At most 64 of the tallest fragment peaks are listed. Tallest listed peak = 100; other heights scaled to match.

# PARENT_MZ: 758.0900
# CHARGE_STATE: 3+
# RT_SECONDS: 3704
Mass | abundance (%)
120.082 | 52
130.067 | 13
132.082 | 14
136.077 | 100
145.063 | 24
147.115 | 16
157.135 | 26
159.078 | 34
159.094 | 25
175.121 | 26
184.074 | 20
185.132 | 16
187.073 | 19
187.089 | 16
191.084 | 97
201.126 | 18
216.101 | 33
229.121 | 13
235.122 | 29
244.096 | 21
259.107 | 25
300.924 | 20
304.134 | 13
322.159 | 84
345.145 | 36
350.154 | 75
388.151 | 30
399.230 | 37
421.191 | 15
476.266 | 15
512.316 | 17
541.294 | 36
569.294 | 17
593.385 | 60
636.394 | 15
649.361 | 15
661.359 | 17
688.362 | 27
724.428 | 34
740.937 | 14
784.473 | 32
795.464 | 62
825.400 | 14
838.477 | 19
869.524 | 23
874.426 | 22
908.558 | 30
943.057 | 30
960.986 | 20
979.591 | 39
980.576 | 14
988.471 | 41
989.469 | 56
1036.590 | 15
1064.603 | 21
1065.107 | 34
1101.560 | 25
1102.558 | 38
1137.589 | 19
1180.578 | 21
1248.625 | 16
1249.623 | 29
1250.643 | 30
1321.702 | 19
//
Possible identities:
  (+43.01)-TGGEFGLPHGLAIAIAMPHVIK 90%
Elemental formula: C104H166N28O27S | Monoisotopic mass: 2271.2198 Da | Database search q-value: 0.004 | Source protein: Aldehyde-alcohol dehydrogenase (adhE, A0AB35G039) | Residues: 769-790 | Species: Leuconostoc gelidum | Precursor neutral mass: 2271.248 Da | Order taken from the database: G6-L7, P8-A12, P18-I21
Annotated peaks:
120.082 imm(F)
145.063 b1
147.115 y1
184.074 b2-H2O
244.096 int GGE
259.107 b3
388.151 b4
476.266 int PHGLA
593.385 y5
724.428 y6
784.473 y15^2+
795.464 y7
869.524 y17^2+
908.558 y8
943.057 y18^2+
979.591 y9
1064.603 y21^2+
1065.107 y21^2+ iso1
1180.578 b12

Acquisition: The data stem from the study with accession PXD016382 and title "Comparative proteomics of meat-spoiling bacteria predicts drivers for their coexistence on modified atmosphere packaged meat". The sample: material: bacterial cells; medium: meat simulation medium; time: exponential growth phase. Digestion was done with trypsin. Tandem mass spectra were obtained on Q Exactive HF-X by means of HCD fragmentation.